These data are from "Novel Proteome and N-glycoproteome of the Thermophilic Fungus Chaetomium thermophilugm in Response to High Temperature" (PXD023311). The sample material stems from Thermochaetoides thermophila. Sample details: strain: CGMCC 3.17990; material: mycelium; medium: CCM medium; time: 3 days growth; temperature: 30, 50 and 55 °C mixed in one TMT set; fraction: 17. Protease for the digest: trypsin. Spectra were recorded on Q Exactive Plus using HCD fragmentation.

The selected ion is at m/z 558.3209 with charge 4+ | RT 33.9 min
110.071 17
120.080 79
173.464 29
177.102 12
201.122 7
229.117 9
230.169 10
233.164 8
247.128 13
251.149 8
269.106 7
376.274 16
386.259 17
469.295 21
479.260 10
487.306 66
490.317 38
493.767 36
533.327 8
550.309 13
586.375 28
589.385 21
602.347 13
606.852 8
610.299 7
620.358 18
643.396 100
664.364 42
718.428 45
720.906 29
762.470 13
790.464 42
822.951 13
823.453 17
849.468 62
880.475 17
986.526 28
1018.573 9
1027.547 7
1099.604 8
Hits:
1. (+229.16)-GVTVGFLDILHMEVNK(+229.16) (prob. 99%)
Elemental formula: C96[13C]8H170N22[15N]2O27S
Mass error: -2.3 ppm
Explained intensity: 86%
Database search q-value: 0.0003
Protein match: Uracil catabolism protein (CTHT_0027580, G0S764)
Organism: Chaetomium thermophilum
Annotation: 110.071: imm. H; 120.080: imm. F; 201.122: int. VT; 229.117: int. LD; 230.169: cleaved tag; 251.149: int. LH; 269.106: int. HM; 376.274: y1; 386.259: b2; 469.295: b3-H2O; 479.260: int. DILH; 487.306: b3; 490.317: y2; 493.767: y6++; 550.309: y7++; 586.375: b4; 589.385: y3; 606.852: y8++; 643.396: b5; 664.364: y9++; 718.428: y4; 720.906: y10++; 762.470: a6; 790.464: b6; 822.951: y12++; 823.453: y12++ M+1; 849.468: y5; 986.526: y6; 1018.573: b8; 1099.604: y7